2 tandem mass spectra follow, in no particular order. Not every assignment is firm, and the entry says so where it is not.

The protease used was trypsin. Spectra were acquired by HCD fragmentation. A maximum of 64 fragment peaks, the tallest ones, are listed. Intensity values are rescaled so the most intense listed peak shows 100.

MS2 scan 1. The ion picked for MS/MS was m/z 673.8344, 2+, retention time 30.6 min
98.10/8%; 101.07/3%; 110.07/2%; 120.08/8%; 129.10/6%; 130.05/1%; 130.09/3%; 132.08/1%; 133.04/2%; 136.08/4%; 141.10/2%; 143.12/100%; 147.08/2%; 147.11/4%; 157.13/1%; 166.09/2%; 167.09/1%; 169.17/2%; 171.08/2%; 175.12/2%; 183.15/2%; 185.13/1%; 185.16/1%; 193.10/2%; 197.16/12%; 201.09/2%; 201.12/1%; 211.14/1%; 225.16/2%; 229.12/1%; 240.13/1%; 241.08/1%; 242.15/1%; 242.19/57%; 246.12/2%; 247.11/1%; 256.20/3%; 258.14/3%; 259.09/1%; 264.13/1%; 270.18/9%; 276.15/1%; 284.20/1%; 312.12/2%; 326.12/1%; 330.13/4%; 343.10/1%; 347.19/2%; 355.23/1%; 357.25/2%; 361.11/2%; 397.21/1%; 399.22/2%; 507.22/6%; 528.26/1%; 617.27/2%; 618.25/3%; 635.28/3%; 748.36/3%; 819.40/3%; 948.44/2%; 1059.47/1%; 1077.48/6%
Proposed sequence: [Carbamidomethyl]-LVEEAIQC[Carbamidomethyl]AEK [0.75]
Precursor neutral mass: 1345.654 Da
Ion assignments: 147.11 (y1) | 276.15 (y2) | 347.19 (y3) | 507.22 (y4) | 635.28 (y5) | 748.36 (y6) | 819.40 (y7) | 948.44 (y8) | 1077.48 (y9) | 270.18 (b2) | 399.22 (b3) | 528.26 (b4) | 129.10 (y1-H2O) | 130.09 (y1-NH3) | 258.14 (y2-H2O) | 617.27 (y5-H2O) | 618.25 (y5-NH3) | 1059.47 (y9-H2O) | 143.12 (a1) | 242.19 (a2) | 157.13 (AI-CO internal) | 185.13 (AI internal) | 201.09 (EA internal) | 201.12 (VE-CO internal) | 229.12 (VE internal) | 241.08 (EE-H2O internal) | 242.15 (IQ internal) | 259.09 (EE internal) | 312.12 (EEA-H2O internal) | 330.13 (EEA internal) | 343.10 (C[Carbamidomethyl]AE-H2O internal) | 361.11 (C[Carbamidomethyl]AE internal) | 101.07 (imm(Q)) | 133.04 (imm(C(cam)))

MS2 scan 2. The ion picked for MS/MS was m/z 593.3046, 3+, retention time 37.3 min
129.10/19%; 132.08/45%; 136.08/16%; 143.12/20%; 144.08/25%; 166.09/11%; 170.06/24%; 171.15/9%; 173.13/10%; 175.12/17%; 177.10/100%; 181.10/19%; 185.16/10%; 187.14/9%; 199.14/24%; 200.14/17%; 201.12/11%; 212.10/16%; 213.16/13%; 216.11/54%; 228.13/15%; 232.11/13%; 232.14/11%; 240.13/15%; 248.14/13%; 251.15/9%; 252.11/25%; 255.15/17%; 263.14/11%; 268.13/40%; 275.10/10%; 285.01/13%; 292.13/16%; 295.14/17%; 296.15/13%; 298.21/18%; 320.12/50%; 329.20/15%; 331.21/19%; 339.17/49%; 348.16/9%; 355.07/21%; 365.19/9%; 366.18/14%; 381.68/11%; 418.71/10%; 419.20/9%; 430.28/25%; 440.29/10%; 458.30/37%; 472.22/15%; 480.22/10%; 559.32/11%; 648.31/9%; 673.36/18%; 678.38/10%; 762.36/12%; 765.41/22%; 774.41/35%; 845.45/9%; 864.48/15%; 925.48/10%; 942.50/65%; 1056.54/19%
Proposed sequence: [Carbamidomethyl]-WIDIHNPATNEVVGR [0.70]
Precursor neutral mass: 1776.892 Da
Ion assignments: 175.12 (y1) | 232.14 (y2) | 331.21 (y3) | 430.28 (y4) | 559.32 (y5) | 673.36 (y6) | 774.41 (y7) | 845.45 (y8) | 942.50 (y9) | 1056.54 (y10) | 472.22 (b3) | 418.71 (b6^2) | 925.48 (y9-NH3) | 216.11 (a1) | 329.20 (a2) | 365.19 (IHN internal) | 366.18 (DIH internal) | 480.22 (DIHN internal)